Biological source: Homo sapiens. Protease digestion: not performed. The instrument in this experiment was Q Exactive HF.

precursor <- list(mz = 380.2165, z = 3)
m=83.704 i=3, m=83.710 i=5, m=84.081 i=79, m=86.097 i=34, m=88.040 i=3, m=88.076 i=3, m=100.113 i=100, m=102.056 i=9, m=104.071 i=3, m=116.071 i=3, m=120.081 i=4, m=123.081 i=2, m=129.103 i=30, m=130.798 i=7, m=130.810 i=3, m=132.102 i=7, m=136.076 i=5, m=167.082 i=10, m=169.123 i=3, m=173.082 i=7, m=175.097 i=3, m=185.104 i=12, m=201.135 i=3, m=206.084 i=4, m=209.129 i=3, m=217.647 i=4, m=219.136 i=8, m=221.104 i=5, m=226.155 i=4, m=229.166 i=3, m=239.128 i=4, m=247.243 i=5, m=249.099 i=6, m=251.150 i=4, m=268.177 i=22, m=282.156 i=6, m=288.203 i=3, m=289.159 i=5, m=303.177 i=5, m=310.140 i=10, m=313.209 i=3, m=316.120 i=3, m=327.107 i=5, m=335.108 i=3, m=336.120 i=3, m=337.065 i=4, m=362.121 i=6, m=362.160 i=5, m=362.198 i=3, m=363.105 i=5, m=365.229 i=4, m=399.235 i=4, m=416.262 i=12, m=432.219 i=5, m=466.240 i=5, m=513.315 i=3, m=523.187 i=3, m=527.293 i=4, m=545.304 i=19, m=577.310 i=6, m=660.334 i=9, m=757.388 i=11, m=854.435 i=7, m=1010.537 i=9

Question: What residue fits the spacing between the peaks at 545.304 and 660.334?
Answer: Peak-to-peak difference 115.030; matches aspartate (D), residue mass 115.027.

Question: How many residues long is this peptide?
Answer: 9 residues.

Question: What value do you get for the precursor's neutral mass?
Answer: Multiplying (m/z − 1.00728) by 3 gives a neutral mass of 1137.628 Da.

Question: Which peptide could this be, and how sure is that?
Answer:
1. KRPPDEQRL | firm, 99%

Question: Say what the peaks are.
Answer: 84.081 -> K-NH3 immonium | 86.097 -> L/I immonium | 268.177 -> b2-NH3 | 545.304 -> y4 | 416.262 -> y3 | 757.388 -> y6 | 310.140 -> int PPD | 1010.537 -> y8 | 660.334 -> y5 | 102.056 -> E immonium | 132.102 -> y1 | 854.435 -> y7 | 577.310 -> b5-NH3 | 466.240 -> int RPPD | 289.159 -> b5-NH3++ | 365.229 -> b3-NH3 | 527.293 -> y4-H2O | 399.235 -> y3-NH3 | 288.203 -> y2 | 88.040 -> D immonium

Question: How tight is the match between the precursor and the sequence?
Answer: The calculated m/z equals 380.2158; accordingly, the error equals +1.9 ppm.